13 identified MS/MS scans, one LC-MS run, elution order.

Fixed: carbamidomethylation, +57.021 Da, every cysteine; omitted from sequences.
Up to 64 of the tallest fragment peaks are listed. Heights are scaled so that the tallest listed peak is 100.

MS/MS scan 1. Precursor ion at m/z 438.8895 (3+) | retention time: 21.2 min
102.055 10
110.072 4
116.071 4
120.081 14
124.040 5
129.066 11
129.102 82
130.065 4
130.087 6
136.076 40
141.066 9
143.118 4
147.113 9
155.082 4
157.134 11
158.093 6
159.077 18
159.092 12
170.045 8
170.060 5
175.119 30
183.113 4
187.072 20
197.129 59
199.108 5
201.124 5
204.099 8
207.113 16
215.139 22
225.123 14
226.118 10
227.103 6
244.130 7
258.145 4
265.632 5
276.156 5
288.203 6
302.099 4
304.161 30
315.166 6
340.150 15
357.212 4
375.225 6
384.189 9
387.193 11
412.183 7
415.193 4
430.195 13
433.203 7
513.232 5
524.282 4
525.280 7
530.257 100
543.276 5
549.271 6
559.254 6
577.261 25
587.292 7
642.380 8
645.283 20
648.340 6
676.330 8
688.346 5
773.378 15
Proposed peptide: ELDAIKDPEER, confident
Mods: none
Bond coverage: 6 of 10
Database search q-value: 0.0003
Taxon: Phaeodactylum tricornutum
Peak annotations:
mz,ion
175.12,y1
304.16,y2
433.20,y3
530.26,y4
265.63,y4++
645.28,y5
773.38,y6
387.19,y6++
158.09,y1-NH3
415.19,y3-H2O
513.23,y4-NH3
225.12,b2-H2O
340.15,b3-H2O
102.06,a1
215.14,a2
357.21,int IKD

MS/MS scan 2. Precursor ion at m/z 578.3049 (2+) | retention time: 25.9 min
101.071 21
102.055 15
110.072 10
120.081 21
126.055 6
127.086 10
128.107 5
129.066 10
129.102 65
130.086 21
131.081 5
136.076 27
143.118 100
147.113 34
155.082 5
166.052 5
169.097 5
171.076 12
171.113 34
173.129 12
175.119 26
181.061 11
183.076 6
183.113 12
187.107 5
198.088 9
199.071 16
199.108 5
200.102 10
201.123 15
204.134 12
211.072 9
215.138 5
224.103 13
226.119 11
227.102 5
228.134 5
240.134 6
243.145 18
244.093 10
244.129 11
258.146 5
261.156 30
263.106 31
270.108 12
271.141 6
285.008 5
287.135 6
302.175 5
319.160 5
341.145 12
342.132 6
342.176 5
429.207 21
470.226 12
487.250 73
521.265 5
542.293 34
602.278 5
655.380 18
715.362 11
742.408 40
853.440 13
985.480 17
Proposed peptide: AVGGGVLDPENK, confident
Mods: none
Bond coverage: 8 of 11
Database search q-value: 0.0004
Taxon: Phaeodactylum tricornutum
Peak annotations:
mz,ion
147.11,y1
261.16,y2
487.25,y4
602.28,y5
715.36,y6
171.11,b2
228.13,b3
342.18,b5
129.10,y1-H2O
130.09,y1-NH3
243.15,y2-H2O
244.13,y2-NH3
470.23,y4-NH3
853.44,y8-H2O
143.12,a2
271.14,int VGGG
341.15,int PEN
342.13,int DPE
102.06,E immonium

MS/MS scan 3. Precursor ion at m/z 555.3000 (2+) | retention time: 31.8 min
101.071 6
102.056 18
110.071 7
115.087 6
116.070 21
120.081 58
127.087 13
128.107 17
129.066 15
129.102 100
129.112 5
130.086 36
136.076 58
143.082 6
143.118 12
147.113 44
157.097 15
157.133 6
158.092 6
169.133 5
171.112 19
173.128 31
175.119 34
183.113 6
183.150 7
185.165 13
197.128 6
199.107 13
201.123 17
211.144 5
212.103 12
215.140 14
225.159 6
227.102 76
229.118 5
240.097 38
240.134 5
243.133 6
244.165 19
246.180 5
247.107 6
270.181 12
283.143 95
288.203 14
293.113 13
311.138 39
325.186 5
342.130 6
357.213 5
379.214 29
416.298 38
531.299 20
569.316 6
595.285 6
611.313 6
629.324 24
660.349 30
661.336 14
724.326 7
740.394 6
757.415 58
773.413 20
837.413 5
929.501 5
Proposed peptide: [Gln->pyro-Glu]-QQLPEDLRK, fairly confident
Mods: cyclisation to pyroglutamate on the N-terminus
Bond coverage: 4 of 8
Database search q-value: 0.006
Taxon: Phaeodactylum tricornutum
Peak annotations:
mz,ion
147.11,y1
416.30,y3
757.42,y6
379.21,y6++
240.10,b2
129.10,y1-H2O
130.09,y1-NH3
740.39,y6-NH3
212.10,a2
325.19,a3
342.13,int PED
611.31,int PEDLR
101.07,Q immonium
102.06,E immonium
129.11,R immonium

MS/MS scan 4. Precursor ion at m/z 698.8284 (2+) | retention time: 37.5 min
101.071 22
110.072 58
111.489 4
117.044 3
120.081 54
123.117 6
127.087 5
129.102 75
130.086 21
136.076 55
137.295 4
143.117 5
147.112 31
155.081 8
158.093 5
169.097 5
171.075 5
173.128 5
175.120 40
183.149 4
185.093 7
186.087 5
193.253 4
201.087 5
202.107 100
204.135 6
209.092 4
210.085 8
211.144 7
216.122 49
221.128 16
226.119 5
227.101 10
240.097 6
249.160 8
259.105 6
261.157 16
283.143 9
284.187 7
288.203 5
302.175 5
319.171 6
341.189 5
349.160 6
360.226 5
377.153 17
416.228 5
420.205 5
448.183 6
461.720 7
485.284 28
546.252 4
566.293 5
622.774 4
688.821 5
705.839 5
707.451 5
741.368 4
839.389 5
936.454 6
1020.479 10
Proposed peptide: [Gln->pyro-Glu]-QQHPELDFSNAK, fairly confident
Mods: cyclisation to pyroglutamate on the N-terminus
Bond coverage: 4 of 11
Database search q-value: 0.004
Taxon: Phaeodactylum tricornutum
Peak annotations:
mz,ion
147.11,y1
566.29,y5
1020.48,y9
240.10,b2
377.15,b3
129.10,y1-H2O
130.09,y1-NH3
349.16,a3
101.07,Q immonium
110.07,H immonium
120.08,F immonium

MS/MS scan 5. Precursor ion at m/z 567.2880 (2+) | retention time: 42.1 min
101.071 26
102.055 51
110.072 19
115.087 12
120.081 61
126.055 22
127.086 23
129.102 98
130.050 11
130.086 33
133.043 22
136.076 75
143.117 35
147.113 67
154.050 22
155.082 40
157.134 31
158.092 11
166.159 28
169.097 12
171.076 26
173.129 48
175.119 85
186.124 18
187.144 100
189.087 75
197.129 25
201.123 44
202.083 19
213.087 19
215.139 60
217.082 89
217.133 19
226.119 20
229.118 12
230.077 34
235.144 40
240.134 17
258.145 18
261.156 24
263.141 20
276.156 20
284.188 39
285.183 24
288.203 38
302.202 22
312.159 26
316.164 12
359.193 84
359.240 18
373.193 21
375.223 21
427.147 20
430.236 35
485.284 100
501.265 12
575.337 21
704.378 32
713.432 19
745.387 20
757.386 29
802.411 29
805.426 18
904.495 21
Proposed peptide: NDSLESIVEK, fairly confident
Mods: none
Bond coverage: 6 of 9
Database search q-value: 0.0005
Taxon: Phaeodactylum tricornutum
Peak annotations:
mz,ion
147.11,y1
276.16,y2
375.22,y3
575.34,y5
704.38,y6
904.50,y8
230.08,b2
129.10,y1-H2O
130.09,y1-NH3
258.15,y2-H2O
501.27,y9-H2O++
202.08,a2
102.06,E immonium

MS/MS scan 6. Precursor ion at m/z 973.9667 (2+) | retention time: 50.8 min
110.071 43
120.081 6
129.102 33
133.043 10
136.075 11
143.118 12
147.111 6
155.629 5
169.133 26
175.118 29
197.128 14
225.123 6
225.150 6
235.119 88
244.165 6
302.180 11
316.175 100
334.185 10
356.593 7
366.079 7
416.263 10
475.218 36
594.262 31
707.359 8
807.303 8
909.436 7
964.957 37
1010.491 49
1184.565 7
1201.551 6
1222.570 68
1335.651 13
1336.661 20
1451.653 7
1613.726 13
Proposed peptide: HPVYDIPDTSYGGEAGLR, fairly confident
Mods: none
Bond coverage: 8 of 17
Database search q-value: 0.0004
Taxon: Phaeodactylum tricornutum
Peak annotations:
mz,ion
175.12,y1
416.26,y4
909.44,y9
1010.49,y10
1222.57,y12
1335.65,y13
1613.73,y15
235.12,b2
334.19,b3
316.18,b3-H2O
594.26,b5-H2O
707.36,b6-H2O
964.96,precursor-H2O++
169.13,int PV-CO
197.13,int PV
475.22,int PVYD
110.07,H immonium
136.08,Y immonium
1336.66,y13 iso1

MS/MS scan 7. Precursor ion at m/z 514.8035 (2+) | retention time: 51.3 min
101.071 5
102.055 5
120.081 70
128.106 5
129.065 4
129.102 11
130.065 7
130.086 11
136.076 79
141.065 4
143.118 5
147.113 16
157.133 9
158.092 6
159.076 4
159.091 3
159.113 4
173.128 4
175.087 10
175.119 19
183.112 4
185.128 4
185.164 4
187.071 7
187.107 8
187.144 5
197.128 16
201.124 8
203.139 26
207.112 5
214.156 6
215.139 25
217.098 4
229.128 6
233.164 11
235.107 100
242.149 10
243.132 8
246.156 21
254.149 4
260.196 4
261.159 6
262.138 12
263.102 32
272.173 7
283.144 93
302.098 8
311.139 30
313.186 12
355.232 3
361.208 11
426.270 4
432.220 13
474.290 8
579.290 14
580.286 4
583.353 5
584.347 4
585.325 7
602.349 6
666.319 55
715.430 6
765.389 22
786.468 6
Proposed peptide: ELAIQIVDK, fairly confident
Mods: none
Bond coverage: 7 of 8
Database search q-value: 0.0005
Peak annotations:
mz,ion
147.11,y1
262.14,y2
361.21,y3
474.29,y4
602.35,y5
715.43,y6
786.47,y7
243.13,b2
129.10,y1-H2O
130.09,y1-NH3
585.33,y5-NH3
102.06,a1
215.14,a2
101.07,Q immonium

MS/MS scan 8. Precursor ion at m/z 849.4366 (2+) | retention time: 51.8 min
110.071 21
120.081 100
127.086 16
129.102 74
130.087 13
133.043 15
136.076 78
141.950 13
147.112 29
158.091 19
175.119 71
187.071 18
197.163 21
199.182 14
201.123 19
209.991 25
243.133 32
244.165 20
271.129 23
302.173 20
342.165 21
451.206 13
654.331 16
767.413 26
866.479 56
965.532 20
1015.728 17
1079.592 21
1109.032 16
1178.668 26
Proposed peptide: FADGEVNVVIHENVR, fairly confident
Mods: none
Bond coverage: 6 of 14
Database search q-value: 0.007
Taxon: Phaeodactylum tricornutum
Peak annotations:
mz,ion
175.12,y1
654.33,y5
767.41,y6
866.48,y7
1079.59,y9
1178.67,y10
158.09,y1-NH3
187.07,int AD
110.07,H immonium
120.08,F immonium

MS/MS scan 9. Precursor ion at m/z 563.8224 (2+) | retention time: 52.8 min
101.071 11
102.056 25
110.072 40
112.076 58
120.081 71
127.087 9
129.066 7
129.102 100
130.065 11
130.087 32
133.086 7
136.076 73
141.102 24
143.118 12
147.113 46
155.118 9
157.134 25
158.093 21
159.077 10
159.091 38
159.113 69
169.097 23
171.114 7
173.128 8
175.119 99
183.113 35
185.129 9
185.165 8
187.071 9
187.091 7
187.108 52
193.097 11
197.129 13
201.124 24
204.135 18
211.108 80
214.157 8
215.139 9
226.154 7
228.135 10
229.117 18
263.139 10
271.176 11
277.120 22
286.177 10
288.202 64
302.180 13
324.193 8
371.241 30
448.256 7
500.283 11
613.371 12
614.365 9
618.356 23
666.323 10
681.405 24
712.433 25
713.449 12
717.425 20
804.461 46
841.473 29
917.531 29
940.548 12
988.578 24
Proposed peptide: SVVEVLEPVR, fairly confident
Mods: none
Bond coverage: 7 of 9
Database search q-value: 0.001
Taxon: Phaeodactylum tricornutum
Peak annotations:
mz,ion
175.12,y1
371.24,y3
500.28,y4
613.37,y5
712.43,y6
841.47,y7
940.55,y8
187.11,b2
286.18,b3
158.09,y1-NH3
169.10,b2-H2O
159.11,a2
102.06,E immonium

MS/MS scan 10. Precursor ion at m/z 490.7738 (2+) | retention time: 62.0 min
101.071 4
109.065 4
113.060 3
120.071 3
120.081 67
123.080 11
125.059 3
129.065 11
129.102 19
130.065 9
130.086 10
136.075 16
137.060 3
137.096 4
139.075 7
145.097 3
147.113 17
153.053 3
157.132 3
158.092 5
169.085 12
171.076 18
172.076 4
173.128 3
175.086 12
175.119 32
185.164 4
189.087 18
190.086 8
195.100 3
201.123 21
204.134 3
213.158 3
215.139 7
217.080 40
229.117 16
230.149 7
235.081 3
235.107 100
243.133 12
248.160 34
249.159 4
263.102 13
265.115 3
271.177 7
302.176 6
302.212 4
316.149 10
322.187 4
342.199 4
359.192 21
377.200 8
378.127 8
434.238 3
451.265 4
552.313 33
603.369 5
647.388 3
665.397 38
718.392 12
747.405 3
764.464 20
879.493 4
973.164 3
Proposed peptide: TDVLTYLR, confident
Mods: none
Bond coverage: 6 of 7
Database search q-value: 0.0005
Taxon: Phaeodactylum tricornutum
Peak annotations:
mz,ion
175.12,y1
451.27,y3
552.31,y4
665.40,y5
764.46,y6
879.49,y7
217.08,b2
316.15,b3
158.09,y1-NH3
271.18,y2-NH3
434.24,y3-NH3
647.39,y5-H2O
189.09,a2
136.08,Y immonium

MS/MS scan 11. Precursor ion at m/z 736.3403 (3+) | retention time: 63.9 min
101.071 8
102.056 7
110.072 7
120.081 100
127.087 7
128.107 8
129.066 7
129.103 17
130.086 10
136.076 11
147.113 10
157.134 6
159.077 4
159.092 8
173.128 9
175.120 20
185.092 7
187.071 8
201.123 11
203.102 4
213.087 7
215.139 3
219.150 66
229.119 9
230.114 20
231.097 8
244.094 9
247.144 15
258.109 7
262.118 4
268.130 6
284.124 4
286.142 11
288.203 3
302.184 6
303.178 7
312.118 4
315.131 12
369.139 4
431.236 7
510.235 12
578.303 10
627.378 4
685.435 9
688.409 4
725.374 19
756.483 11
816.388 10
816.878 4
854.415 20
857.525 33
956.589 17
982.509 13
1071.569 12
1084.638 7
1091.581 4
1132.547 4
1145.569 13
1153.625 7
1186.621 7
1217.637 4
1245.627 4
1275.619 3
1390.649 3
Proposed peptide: FVEEAGANDEYKEFFQQR, confident
Mods: none
Bond coverage: 9 of 17
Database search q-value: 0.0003
Taxon: Phaeodactylum tricornutum
Peak annotations:
mz,ion
175.12,y1
303.18,y2
431.24,y3
578.30,y4
725.37,y5
854.42,y6
982.51,y7
1145.57,y8
247.14,b2
219.15,a2
129.07,int AG
201.12,int VE-CO
229.12,int VE
258.11,int EAG
101.07,Q immonium
102.06,E immonium
120.08,F immonium
136.08,Y immonium

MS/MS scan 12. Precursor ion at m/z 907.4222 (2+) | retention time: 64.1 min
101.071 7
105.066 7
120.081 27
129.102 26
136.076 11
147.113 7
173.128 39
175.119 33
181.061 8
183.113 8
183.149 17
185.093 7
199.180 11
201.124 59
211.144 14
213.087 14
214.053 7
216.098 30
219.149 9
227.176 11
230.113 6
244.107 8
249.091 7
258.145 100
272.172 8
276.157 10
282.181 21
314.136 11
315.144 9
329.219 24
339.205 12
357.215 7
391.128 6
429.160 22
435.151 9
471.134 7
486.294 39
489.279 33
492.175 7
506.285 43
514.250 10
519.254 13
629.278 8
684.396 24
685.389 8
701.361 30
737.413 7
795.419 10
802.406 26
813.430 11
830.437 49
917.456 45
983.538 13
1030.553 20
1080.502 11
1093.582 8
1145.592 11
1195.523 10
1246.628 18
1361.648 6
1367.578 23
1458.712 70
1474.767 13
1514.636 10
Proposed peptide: LSVFGDDYDTPDGTGVR, fairly confident
Mods: none
Bond coverage: 9 of 16
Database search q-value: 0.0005
Taxon: Phaeodactylum tricornutum
Peak annotations:
mz,ion
175.12,y1
489.28,y5
701.36,y7
802.41,y8
1080.50,y10
1195.52,y11
1367.58,y13
1514.64,y14
201.12,b2
183.11,b2-H2O
282.18,b3-H2O
173.13,a2
216.10,int GTG
314.14,int DTP
429.16,int DTPD
435.15,int FGDD
120.08,F immonium
136.08,Y immonium
Looks chimeric with: SLGVPDTDLSPTISAADR [z=2] - b3 258.15, b4 357.22, y5 519.25, y8 830.44, y10 1030.55, y12 1246.63, y13 1361.65, y14 1458.71

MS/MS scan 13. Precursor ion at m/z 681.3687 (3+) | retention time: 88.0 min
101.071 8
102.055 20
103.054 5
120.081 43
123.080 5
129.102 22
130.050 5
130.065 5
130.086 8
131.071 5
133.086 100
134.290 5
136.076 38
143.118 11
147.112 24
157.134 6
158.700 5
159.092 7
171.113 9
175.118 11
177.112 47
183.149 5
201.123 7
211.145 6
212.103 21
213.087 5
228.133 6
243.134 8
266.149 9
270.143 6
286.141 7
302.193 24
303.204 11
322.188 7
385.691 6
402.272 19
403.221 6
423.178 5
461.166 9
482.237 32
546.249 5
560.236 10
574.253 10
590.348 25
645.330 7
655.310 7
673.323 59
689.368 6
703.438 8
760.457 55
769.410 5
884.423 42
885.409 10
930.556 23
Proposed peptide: VPM[Oxidation]TDIPNVEGLGLSTVGVK, confident
Mods: oxidation on M3
Bond coverage: 10 of 19
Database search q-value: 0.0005
Taxon: Phaeodactylum tricornutum
Peak annotations:
mz,ion
147.11,y1
303.20,y3
402.27,y4
590.35,y6
703.44,y7
760.46,y8
930.56,y10
560.24,b5
673.32,b6
884.42,b8
129.10,y1-H2O
130.09,y1-NH3
655.31,b6-H2O
645.33,a6
228.13,int GLG
286.14,int VEG
574.25,int PM[Oxidation]TDI
102.06,E immonium

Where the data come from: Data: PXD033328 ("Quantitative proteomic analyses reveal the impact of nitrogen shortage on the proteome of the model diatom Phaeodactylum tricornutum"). In terms of species, the sample is from Phaeodactylum tricornutum. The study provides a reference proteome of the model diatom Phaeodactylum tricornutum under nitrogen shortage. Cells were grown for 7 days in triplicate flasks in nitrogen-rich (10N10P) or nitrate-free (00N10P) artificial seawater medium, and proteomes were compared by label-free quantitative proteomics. Sample details: strain: Pt1 CCMP2561; material: cells; time: 7 days. Protein cleavage by trypsin. MS2 spectra: HCD, acquired on Q Exactive HF.